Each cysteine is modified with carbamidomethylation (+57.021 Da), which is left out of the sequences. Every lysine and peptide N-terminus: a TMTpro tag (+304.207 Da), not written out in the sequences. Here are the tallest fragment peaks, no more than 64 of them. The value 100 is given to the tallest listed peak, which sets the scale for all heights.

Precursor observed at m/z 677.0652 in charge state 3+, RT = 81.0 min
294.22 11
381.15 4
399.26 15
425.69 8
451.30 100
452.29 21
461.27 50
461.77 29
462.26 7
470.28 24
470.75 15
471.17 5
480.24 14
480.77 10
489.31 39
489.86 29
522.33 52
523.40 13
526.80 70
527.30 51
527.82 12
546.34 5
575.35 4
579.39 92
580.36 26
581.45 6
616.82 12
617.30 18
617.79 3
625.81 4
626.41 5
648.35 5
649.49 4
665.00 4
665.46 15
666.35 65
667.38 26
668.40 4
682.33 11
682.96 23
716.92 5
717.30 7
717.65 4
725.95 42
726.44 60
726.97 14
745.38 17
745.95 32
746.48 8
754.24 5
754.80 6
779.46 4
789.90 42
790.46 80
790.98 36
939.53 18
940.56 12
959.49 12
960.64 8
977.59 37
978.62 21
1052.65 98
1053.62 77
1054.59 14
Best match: YEVATALPTLSGAK [0.99]
Molecular formula: C80[13C]14H155N17[15N]4O27; Explained intensity: 59%; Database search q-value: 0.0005; Measured neutral mass: 2028.174 Da; Stretches of unproven order: Y1-A6
Matched peaks: y1 = 451.30 | y1 M+1 = 452.29 | b6^2 = 470.28 | y7-18^2 = 480.24 | y7^2 = 489.31 | y2 = 522.33 | y2 M+1 = 523.40 | b7^2 = 526.80 | y8^2 = 546.34 | b8^2 = 575.35 | y3 = 579.39 | y3 M+1 = 580.36 | b9-18^2 = 616.82 | b9^2 = 625.81 | y4-18 = 648.35 | y4 = 666.35 | b10^2 = 682.33 | b11^2 = 725.95 | b12-18^2 = 745.38 | y5 = 779.46 | b13^2 = 789.90 | b6 = 939.53 | b6 M+1 = 940.56 | y7 = 977.59 | y7 M+1 = 978.62 | b7 = 1052.65 | b7 M+1 = 1053.62

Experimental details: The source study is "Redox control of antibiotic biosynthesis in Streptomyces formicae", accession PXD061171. The material is from Streptomyces formicae. Biomass from SFM agar (5 days, cellophane) lysed in SDS, chloroform/methanol precipitation, trypsin digestion in SDC, TMT16plex labelling, pooled, high-pH reversed-phase fractionation, LC-MS/MS on Orbitrap Eclipse. Recorded for this sample: material: whole-cell biomass; medium: SFM agar; time: 5 days growth. The peptides result from digestion with trypsin. Recorded with CID fragmentation (instrument: Orbitrap Eclipse). Low-resolution MS/MS; allow 0.5 m/z on fragment masses.